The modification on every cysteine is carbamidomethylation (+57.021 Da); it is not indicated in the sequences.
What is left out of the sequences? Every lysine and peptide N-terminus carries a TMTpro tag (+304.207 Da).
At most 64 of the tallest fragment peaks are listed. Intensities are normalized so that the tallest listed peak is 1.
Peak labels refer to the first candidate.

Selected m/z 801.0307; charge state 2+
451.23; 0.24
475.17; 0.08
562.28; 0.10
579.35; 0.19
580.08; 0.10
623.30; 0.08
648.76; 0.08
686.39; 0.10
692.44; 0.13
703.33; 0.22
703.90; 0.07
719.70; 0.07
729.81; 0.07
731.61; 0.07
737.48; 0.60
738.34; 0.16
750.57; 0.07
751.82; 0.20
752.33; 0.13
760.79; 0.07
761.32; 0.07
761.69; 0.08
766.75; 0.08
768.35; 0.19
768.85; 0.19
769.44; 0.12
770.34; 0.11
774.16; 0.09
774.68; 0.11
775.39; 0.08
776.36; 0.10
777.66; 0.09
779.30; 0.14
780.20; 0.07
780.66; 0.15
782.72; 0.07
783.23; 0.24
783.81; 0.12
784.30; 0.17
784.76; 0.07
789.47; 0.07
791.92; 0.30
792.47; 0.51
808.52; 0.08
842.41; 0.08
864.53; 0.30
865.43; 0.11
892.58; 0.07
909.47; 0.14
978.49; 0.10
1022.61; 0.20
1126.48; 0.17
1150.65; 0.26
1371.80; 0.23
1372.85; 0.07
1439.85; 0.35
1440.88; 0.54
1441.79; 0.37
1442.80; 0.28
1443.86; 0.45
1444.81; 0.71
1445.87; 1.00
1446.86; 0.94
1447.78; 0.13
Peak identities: 737.48 = b1 | 792.47 = p-H2O++ | 864.53 = y6 | 1150.65 = b6 | 451.23 = y1 | 738.34 = b1 isotope | 865.43 = y6 isotope | 776.36 = b2-H2O | 978.49 = b4 | 777.66 = b2-NH3 | 623.30 = y3 | 789.47 = y5-H2O
Best candidate: KGLATAK
P(correct): 70%

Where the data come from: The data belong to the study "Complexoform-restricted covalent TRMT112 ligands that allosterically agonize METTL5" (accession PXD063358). The biological material was derived from Homo sapiens. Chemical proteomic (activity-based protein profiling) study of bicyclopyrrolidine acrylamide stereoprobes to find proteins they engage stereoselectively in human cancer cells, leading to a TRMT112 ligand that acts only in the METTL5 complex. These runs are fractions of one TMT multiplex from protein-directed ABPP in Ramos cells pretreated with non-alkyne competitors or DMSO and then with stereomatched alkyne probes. Experimental condition: strain: Ramos; material: cells; extract: streptavidin enrichment of probe-labelled proteins (protein-directed ABPP); method: TMT multiplex, MS3, Orbitrap; multiplexed conditions: DMSO or competitors FWG-1A, FWG-1B, FWG-2A, FWG-2B (50 µM, 3 h) followed by alkyne probes FWG-3A, FWG-3B, FWG-4A, FWG-4B (10 µM, 1 h); fraction: 10. Digestion of the proteins employed trypsin. Fragmentation | CID. Fragment masses are of low resolution, good to about 0.5 m/z.